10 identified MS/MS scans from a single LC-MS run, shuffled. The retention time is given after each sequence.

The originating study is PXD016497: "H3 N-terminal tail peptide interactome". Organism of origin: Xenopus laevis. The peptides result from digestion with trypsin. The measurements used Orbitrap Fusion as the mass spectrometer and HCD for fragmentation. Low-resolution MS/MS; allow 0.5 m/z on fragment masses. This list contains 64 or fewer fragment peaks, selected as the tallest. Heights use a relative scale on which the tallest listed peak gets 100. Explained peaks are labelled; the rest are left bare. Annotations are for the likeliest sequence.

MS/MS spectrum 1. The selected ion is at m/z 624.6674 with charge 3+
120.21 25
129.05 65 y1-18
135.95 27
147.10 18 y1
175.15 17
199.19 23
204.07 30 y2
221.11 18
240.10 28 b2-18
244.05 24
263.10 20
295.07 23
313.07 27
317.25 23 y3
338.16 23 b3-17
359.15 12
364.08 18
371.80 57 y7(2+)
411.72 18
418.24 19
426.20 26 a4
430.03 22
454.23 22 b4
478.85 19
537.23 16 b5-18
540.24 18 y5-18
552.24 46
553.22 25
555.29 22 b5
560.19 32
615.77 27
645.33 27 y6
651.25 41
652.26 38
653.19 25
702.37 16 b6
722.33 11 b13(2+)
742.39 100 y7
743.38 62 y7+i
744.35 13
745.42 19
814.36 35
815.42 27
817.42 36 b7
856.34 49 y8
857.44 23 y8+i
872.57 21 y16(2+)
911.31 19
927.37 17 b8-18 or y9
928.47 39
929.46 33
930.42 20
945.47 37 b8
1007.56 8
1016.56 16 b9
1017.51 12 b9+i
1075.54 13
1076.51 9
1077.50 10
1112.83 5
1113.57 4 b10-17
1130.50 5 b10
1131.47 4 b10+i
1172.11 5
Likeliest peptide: KEPVTFDQANPSQILGK
P(correct): 99%
tR = 49.1 min

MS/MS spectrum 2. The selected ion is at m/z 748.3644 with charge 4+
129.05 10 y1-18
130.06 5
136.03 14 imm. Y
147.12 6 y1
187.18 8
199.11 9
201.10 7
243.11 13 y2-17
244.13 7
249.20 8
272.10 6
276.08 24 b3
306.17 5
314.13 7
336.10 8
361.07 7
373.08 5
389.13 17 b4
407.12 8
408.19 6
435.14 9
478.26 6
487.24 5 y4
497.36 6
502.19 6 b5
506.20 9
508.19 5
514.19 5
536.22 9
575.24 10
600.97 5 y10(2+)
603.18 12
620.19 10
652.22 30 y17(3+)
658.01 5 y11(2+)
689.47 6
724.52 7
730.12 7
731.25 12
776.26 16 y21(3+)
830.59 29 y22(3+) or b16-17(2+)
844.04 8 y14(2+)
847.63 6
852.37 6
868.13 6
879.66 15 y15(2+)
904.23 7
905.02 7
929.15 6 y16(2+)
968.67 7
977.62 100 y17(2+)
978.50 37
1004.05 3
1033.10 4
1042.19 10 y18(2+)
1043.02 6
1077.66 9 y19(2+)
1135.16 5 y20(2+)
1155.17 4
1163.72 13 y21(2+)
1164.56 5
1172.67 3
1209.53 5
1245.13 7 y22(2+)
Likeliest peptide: SGMLIYGDAEPVADEKNPREDSEINIK
P(correct): 99%
tR = 51.6 min

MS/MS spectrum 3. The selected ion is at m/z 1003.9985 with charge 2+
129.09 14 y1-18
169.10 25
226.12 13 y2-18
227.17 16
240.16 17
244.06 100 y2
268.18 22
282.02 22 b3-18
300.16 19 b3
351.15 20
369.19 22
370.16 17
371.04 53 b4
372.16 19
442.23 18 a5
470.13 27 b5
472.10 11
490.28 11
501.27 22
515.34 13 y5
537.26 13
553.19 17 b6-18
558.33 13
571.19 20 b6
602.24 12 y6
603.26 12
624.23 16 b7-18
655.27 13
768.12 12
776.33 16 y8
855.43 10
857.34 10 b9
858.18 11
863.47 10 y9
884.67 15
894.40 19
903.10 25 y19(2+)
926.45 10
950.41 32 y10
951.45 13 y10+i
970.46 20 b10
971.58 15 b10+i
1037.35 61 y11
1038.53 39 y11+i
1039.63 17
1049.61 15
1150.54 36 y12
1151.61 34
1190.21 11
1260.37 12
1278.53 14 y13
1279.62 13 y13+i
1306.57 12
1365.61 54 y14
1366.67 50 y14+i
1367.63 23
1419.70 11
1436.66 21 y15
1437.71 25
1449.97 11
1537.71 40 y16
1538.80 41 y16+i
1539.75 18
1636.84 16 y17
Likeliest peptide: DSPAVTASQLSSSSSSASIPK
P(correct): 99%
tR = 47.4 min

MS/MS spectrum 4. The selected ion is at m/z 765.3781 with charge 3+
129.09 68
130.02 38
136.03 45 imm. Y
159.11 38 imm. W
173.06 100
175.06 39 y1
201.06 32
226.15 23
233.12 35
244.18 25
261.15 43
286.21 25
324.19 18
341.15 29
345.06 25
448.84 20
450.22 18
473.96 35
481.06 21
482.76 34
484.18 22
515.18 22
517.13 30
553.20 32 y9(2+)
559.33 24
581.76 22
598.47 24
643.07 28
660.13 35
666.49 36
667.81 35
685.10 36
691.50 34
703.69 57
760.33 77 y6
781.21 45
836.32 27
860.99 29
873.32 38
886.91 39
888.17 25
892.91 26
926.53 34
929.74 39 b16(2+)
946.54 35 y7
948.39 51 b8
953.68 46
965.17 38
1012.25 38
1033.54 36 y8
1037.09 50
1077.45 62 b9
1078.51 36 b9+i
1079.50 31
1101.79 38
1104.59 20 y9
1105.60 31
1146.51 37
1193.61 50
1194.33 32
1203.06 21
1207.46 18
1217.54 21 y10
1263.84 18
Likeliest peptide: YRLLGSEEELASWGHEYVR
P(correct): 99%
tR = 60.4 min

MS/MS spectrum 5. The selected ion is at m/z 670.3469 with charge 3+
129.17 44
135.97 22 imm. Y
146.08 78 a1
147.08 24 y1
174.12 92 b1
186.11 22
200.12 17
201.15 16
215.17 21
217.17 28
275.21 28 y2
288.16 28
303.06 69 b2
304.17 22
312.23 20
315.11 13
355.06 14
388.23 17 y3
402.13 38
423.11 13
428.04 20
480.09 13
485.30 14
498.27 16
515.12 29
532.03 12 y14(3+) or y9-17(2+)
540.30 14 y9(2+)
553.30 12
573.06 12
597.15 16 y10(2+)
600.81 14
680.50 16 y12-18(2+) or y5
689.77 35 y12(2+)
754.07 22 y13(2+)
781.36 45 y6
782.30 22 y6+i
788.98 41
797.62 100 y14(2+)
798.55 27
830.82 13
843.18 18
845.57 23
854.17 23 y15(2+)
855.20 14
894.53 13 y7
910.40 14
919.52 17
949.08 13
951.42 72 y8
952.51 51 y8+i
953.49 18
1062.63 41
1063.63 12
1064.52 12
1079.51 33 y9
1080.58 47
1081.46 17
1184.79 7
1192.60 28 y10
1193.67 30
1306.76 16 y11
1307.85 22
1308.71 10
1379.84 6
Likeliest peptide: [Acetyl]-MELSEANLQGLTEYLKK
P(correct): 99%
tR = 100.5 min

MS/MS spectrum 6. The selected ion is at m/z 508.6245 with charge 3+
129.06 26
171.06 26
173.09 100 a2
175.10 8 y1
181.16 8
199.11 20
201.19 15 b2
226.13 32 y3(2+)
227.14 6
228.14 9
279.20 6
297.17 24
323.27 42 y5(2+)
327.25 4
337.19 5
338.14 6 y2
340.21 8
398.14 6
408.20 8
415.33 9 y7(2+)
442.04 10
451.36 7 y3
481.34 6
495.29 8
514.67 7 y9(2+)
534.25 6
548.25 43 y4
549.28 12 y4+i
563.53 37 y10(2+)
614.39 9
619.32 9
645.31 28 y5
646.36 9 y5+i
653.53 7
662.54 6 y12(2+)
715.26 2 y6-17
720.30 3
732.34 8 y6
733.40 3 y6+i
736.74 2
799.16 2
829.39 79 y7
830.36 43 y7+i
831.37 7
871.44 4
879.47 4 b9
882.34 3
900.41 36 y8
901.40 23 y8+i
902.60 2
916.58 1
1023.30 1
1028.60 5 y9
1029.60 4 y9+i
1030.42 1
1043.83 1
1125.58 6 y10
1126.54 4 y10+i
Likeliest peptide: SLPTPKAPSPPLYR
P(correct): 99%
tR = 39.2 min

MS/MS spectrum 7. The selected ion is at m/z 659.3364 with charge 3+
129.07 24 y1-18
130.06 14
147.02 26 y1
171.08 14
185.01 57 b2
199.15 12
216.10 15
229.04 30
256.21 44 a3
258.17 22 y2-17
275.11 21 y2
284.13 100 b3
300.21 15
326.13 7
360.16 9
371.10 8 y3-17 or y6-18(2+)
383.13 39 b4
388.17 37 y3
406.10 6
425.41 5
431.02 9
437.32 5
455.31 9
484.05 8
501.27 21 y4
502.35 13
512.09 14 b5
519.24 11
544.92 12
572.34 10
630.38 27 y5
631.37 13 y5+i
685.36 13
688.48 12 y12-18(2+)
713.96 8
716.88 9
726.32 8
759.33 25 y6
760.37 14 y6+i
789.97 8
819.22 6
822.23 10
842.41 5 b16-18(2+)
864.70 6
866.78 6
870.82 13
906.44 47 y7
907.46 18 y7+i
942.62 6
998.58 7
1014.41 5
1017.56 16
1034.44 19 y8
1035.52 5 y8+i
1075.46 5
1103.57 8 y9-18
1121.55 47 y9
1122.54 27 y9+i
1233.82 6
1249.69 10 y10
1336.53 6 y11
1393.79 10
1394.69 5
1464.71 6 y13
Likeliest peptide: [Acetyl]-AAVVEAGSQSQFEELLQK
P(correct): 99%
tR = 100.9 min

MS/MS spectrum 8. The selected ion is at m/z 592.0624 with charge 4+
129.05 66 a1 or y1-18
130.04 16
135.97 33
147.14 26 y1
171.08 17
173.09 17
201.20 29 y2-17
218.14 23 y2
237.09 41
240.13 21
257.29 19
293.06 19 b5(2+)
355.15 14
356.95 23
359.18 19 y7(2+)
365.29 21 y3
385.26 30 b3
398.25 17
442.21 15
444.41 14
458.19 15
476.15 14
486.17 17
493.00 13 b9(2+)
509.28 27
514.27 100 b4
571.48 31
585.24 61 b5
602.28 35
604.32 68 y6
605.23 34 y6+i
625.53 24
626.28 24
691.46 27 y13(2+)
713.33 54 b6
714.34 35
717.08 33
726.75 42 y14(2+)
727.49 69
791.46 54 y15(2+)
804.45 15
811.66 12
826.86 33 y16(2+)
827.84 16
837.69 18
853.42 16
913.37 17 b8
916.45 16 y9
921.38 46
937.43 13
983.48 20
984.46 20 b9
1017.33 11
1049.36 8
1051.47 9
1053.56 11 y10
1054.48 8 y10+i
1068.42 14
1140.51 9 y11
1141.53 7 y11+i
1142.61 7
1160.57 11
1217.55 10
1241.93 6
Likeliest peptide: REVEAQAEALQSHQALPAAFAK
P(correct): 99%
tR = 38.9 min

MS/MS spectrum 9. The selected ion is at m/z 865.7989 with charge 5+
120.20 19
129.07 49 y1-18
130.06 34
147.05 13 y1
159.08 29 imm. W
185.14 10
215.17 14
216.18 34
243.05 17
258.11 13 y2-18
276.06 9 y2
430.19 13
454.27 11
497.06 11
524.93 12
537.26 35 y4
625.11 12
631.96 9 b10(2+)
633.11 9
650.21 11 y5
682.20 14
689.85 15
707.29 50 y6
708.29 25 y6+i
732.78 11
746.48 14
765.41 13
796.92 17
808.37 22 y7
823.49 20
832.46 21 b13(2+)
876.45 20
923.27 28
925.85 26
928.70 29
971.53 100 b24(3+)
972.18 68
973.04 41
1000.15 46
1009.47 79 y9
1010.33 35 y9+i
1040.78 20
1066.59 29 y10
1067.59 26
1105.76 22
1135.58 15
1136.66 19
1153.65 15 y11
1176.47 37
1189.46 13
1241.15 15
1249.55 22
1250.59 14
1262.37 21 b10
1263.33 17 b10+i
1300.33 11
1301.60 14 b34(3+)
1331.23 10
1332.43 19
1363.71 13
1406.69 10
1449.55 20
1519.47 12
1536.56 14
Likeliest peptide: WSDERNDEDDWSKPLAPNDRVEQELFSGSNTGINFEK
P(correct): 99%
tR = 75.6 min

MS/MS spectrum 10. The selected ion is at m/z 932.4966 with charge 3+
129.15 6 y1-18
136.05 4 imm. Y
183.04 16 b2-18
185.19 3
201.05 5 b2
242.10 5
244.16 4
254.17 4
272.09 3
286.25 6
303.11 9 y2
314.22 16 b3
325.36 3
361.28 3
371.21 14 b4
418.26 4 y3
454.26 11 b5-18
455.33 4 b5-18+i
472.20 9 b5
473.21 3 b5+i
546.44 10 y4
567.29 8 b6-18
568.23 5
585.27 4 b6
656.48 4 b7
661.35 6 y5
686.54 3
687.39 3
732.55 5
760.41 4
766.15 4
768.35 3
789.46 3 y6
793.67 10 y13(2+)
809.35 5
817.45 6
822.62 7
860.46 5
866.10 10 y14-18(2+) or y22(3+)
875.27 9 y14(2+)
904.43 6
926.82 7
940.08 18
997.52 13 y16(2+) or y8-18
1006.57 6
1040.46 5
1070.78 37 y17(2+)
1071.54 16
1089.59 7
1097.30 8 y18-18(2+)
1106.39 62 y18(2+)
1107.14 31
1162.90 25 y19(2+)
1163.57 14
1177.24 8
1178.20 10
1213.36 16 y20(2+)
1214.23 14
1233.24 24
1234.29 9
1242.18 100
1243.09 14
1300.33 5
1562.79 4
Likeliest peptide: [Acetyl]-SALGTLAFDEYGRPFIIIKDQDRK
P(correct): 99%
tR = 87.5 min